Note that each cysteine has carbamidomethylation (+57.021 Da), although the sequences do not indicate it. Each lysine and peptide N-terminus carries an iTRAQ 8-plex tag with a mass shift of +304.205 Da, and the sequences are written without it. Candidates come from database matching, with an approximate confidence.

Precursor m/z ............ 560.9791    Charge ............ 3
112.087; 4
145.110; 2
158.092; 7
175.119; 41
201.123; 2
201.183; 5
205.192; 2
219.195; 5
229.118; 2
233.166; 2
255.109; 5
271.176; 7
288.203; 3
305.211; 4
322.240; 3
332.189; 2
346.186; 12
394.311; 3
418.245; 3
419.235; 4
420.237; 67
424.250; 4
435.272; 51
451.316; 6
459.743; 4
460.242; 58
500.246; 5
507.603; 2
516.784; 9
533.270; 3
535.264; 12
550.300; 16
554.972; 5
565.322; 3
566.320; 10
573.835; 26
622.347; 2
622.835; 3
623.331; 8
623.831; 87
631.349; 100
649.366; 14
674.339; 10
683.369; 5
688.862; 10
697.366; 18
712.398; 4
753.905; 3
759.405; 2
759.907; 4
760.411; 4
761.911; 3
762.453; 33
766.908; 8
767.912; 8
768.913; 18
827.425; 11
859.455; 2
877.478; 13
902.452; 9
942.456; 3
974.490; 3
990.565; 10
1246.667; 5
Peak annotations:
y1 +R: 175.119
y2 +L: 288.203
y3 +F: 435.272
y4 +D: 550.300
y5 +V: 649.366
y6 +L: 762.453
y7 +D: 877.478
y8 +L: 990.565
y9(2+) +R: 573.835
y10(2+) +D: 631.349
b1 +D: 420.237
b2 +D: 535.264
b3(2+) +R: 346.186
b5(2+) +LD: 460.242
b6(2+) +L: 516.784
b7(2+) +V: 566.320
b8 +D: 1246.667
b8(2+): 623.831
b9(2+) +F: 697.366
b10(2+) +L: 753.905
y1-17: 158.092
y2-17: 271.176
y3-17: 418.245
y4-17: 533.270
y9-17(2+): 565.322
y10-18(2+): 622.347
y10-17(2+): 622.835
b3-17: 674.339
b5-17: 902.452
b9-17(2+): 688.862
parent-18(3+): 554.972
internal-LD-28: 201.123
internal-LD: 229.118
internal-DRLD: 500.246
Imm-R-17: 112.087
tag ion: 305.211
Proposed sequence: DDRLDLVDFLR
Conf.: 99%
Mods: only the fixed ones
Elemental formula: C67[13C]7H121N20[15N]O23
Calculated monoisotopic mass: 1679.9149 Da
Bond coverage: 10 of 10
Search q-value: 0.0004
Source protein: EF-hand domain-containing protein (PHATRDRAFT_47797, B7G4X9)
Organism: Phaeodactylum tricornutum

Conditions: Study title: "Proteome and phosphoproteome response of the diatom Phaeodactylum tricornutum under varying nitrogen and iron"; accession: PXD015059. Biological source: Phaeodactylum tricornutum. Protease used: trypsin. Acquired on LTQ Orbitrap Velos.